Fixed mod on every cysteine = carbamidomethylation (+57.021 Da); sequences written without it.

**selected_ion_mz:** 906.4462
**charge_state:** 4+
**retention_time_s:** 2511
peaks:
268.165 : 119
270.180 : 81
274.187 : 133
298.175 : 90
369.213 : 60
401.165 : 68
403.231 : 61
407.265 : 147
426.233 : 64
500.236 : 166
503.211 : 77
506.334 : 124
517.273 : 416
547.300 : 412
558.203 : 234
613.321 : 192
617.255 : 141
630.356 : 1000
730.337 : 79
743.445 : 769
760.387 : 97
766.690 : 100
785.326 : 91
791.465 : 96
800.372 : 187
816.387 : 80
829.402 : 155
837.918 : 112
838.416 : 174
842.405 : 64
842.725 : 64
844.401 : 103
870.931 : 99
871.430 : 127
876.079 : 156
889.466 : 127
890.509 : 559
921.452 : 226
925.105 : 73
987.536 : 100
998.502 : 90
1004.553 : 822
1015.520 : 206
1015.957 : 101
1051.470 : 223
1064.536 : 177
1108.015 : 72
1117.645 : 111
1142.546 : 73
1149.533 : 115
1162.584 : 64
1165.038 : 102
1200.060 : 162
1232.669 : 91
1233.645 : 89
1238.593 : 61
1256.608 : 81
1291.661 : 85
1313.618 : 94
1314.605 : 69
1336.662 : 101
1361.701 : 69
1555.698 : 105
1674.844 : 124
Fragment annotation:
630.36 → y5
1004.55 → y8
743.45 → y6
890.51 → y7
517.27 → y4
558.20 → internal-PSEED
613.32 → y5-NH3
838.42 → y14^2 isotope
829.40 → y14-NH3^2
274.19 → y2
1674.84 → y14
837.92 → y14^2
1117.65 → y9
1336.66 → y23^2
987.54 → y8-NH3
1232.67 → y10
298.18 → internal-IPS
1361.70 → y11
403.23 → y3
Proposed peptides:
1. [Carbamyl]-M[Oxidation]TIAGTTDTPTDVTHHPIPSEEDINFILNEVR: 0.90
Chemical formula: C155H244N42O56S; Monoisotopic mass: 3621.7257 Da; Error: +8.3 ppm; Explained intensity: 51%; Bond coverage: 12 of 31; Source protein: Glycerol-3-phosphate dehydrogenase, mitochondrial (GPD2, P43304); Precursor neutral mass: 3621.756 Da

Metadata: Sample organism: Homo sapiens. Sample conditions: run type: fraction series; strain: MHCC97H; material: cells; health: hepatocellular carcinoma; method: Q Exactive, data-dependent LC-MS/MS; fraction: fraction 6. Fragmentation used: HCD.